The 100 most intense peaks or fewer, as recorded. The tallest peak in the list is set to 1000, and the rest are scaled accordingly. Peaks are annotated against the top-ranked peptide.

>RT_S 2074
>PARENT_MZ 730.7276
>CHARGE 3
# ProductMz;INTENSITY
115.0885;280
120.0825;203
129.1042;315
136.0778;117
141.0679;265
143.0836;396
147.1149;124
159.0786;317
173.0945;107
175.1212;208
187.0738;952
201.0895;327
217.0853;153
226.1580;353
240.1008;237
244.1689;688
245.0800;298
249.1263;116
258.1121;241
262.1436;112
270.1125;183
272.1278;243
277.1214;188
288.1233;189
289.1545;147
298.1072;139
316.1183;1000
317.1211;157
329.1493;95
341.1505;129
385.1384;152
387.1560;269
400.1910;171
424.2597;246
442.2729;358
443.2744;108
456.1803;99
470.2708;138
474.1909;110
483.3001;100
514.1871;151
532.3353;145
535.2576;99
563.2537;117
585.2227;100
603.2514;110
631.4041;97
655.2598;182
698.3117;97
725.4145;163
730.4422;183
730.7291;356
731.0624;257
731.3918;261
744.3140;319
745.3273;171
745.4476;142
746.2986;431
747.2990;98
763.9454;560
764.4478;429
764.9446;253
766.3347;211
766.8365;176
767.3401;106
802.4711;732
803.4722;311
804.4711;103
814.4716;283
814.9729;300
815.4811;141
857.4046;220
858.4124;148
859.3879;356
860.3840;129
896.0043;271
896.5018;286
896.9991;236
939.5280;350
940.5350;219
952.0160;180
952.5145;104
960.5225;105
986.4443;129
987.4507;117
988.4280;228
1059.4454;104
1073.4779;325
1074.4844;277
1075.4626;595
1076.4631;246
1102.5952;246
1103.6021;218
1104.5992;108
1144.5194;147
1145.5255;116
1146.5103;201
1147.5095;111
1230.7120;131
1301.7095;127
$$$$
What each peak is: 115.0885 a2, 136.0778 imm(Y), 143.0836 b2, 175.1212 y1, 272.1278 b3, 329.1493 internal-AEQ, 400.1910 b4, 470.2708 y8²⁺, 532.3353 y4, 535.2576 a5, 563.2537 b5, 631.4041 y5, 725.4145 internal-PKAKYH, 730.7291 prec³⁺, 731.0624 prec³⁺ 13C, 731.3918 prec³⁺ 13C2, 745.4476 y6, 763.9454 y13²⁺, 764.4478 y13²⁺ 13C, 764.9446 y13²⁺ 13C2, 802.4711 y7, 803.4722 y7 13C, 804.4711 y7 13C2, 814.4716 y14²⁺, 814.9729 y14²⁺ 13C, 815.4811 y14²⁺ 13C2, 896.0043 y15²⁺, 896.5018 y15²⁺ 13C, 896.9991 y15²⁺ 13C2, 939.5280 y8, 940.5350 y8 13C, 1102.5952 y9, 1103.6021 y9 13C, 1104.5992 y9 13C2
Peptide candidates:
  AAEQYTPKAKYHGNVMLLR (confidence 99%)
Bonds covered: 12 of 18 | Measured neutral mass: 2189.161 Da

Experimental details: The material is from Homo sapiens. The protease used was trypsin. MS2 fragmentation method: HCD.